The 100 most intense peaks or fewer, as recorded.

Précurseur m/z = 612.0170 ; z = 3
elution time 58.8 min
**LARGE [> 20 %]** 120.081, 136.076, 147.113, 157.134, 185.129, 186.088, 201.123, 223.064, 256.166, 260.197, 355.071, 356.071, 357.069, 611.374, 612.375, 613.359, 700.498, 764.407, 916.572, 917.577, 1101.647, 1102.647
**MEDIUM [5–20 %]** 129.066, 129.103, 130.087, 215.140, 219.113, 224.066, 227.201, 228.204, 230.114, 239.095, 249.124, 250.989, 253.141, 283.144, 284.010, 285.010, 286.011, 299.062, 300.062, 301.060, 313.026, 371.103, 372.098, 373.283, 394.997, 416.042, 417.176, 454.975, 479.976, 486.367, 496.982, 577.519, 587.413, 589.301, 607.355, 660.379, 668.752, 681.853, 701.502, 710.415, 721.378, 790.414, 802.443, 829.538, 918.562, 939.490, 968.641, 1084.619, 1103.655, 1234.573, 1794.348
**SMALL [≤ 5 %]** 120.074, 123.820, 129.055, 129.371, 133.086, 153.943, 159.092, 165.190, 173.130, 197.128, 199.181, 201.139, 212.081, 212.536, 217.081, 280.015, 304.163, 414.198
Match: LAAFTTQGQSELTLLLK
Confidence: 99%
Mods: none | Calculated mass: 1833.0248 Da | Precursor mass error: +2.4 ppm | Share of listed intensity explained: 33% | Bonds covered: 12 of 16 | Source protein: eIF5-mimic protein 2 (BZW1, Q7L1Q6) | Position in protein: 328-344 | Species: Homo sapiens
Fragment assignments:
Imm-F	120.081
y1-H2O	129.103
y1-NH3	130.087
y1	147.113
a2	157.134
b2	185.129
b3	256.166
y2	260.197
y3	373.283
y4	486.367
y5	587.413
y6	700.498
y6 isotope	701.502
b8	790.414
y7	829.538
y8	916.572
y8 isotope	917.577
y10-NH3	1084.619
y10	1101.647
y10 isotope	1102.647
y10 2nd isotope	1103.655

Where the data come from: The material is from Homo sapiens. Fragmentation used: HCD.